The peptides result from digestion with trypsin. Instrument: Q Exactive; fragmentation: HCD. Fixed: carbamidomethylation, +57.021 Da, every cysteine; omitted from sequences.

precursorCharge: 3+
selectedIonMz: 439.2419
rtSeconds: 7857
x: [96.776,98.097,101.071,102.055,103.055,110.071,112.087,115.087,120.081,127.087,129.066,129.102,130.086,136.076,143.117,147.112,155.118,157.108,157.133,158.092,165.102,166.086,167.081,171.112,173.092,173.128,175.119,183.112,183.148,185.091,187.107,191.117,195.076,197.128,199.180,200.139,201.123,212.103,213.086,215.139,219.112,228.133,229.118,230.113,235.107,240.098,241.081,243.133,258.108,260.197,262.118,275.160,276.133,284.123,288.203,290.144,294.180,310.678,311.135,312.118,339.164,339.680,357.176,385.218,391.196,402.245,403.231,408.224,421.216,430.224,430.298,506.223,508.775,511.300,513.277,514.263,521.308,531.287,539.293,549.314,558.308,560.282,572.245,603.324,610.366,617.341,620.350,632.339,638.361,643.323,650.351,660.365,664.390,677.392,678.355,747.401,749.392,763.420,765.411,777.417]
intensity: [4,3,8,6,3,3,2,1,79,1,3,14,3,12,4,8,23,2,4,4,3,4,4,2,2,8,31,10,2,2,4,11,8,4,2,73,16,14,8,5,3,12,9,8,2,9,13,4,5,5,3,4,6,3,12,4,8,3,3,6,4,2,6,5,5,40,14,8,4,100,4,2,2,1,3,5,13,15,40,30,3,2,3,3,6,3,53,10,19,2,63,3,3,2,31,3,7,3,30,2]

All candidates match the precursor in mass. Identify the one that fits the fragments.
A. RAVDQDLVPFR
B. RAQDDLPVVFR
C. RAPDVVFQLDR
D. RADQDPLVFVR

Option C: RAPDVVFQLDR.

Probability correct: 99%
Interpreted peaks: 175.119 [y1], 290.144 [y2], 403.231 [y3], 531.287 [y4], 678.355 [y5], 339.680 [y5++], 777.417 [y6], 539.293 [b5], 638.361 [b6], 157.108 [y1-H2O], 158.092 [y1-NH3], 385.218 [y3-H2O], 513.277 [y4-H2O], 514.263 [y4-NH3], 212.103 [b4-NH3++], 620.350 [b6-H2O], 310.678 [b6-H2O++], 511.300 [a5], 610.366 [a6], 284.123 [int. APD], 357.176 [int. QLD], 101.071 [immonium Q], 112.087 [immonium R-NH3], 120.081 [immonium F]